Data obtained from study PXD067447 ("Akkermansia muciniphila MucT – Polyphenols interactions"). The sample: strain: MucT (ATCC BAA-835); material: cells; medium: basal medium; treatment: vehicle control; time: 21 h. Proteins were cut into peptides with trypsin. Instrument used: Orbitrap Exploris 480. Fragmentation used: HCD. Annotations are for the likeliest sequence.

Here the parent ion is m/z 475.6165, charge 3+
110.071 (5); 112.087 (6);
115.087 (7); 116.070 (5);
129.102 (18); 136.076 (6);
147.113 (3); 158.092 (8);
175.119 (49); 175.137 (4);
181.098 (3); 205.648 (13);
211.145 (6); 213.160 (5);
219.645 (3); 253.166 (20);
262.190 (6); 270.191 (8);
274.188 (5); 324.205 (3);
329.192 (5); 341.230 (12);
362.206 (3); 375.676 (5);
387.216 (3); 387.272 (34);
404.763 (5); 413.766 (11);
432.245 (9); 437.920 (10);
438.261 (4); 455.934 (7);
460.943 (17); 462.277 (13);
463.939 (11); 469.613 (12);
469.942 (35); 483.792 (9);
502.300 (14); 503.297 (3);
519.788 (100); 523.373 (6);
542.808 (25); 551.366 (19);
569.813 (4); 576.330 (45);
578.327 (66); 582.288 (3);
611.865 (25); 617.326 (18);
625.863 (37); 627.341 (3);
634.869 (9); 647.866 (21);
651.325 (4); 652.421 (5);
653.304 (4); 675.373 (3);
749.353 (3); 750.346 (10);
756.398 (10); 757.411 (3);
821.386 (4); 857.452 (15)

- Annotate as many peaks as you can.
  y1 +R 175.12, y2 +V 274.19, y3 +L 387.27, y4 +D 502.30, y5 +D 617.33, y6^2+ +R 387.22, y9^2+ +PIT 542.81, y9^3+ 362.21, y10^2+ +A 578.33, y11^3+ +R 437.92, b2 +LR 270.19, b3 +A 341.23, b4^2+ +P 219.65, b5 +I 551.37, b6 +T 652.42, b7^2+ +R 404.76, b8^2+ +D 462.28, b9^2+ +D 519.79, b10^2+ +L 576.33, b11^2+ +V 625.86, y1-17 158.09, y6-17 756.40, y7-17 857.45, y10-17^2+ 569.81, y11-17^2+ 647.87, b2-17 253.17, b3-17 324.21, a5 523.37, precursor-18^3+ 469.61, precursor-17^3+ 469.94, internal PI 211.15, internal LV 213.16, Imm-R-17 112.09

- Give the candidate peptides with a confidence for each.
  LRAPITRDDLVR
Confidence in the match: very high